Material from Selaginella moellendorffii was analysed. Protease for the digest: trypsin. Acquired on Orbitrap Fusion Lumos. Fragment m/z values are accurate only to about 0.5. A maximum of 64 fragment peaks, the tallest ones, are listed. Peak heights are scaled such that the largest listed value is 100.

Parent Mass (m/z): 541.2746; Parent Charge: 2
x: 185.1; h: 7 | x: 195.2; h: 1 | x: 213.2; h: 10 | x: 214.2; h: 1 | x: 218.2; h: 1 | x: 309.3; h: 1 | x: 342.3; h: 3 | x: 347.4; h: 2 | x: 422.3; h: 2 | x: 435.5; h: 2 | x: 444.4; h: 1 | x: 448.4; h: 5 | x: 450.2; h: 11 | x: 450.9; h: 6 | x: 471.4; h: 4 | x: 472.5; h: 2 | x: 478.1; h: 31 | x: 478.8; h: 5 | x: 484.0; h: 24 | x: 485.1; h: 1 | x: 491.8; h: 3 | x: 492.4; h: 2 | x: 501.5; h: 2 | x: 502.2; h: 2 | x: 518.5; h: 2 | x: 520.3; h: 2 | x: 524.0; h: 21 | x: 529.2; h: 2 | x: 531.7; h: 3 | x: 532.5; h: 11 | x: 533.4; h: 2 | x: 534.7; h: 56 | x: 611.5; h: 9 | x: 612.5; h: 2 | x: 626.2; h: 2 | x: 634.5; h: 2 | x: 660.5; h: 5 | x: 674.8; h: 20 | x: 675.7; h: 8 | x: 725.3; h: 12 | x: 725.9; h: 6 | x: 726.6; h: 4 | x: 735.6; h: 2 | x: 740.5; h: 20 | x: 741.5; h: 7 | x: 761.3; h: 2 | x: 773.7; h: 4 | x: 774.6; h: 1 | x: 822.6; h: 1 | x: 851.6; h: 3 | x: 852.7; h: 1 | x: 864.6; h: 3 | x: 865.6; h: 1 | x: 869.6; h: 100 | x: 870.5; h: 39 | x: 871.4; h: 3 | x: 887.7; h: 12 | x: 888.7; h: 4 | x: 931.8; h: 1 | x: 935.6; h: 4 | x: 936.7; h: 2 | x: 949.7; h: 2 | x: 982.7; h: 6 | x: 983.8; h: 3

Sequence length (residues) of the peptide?
9 residues.

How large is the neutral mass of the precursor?
1080.535 Da, which is the difference m/z − 1.00728 multiplied by 2.

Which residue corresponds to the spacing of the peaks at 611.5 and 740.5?
The gap is 129.0, which matches glutamate (E), residue mass 129.0.

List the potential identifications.
VLEEYTEAK [0.99]

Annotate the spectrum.
mz,ion
213.2,b2
218.2,y2
342.3,b3
347.4,y3
435.5,y7^2
448.4,y4
471.4,b4
532.5,p-H2O^2
611.5,y5
612.5,y5 M+1
634.5,b5
740.5,y6
741.5,y6 M+1
851.6,y7-H2O
852.7,y7-H2O M+1
864.6,b7
865.6,b7 M+1
869.6,y7
870.5,y7 M+1
935.6,b8
936.7,b8 M+1
982.7,y8
983.8,y8 M+1

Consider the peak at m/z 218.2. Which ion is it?
The signal at m/z 218.2 is annotated y2: the last 2 residues (AK), charge 1+.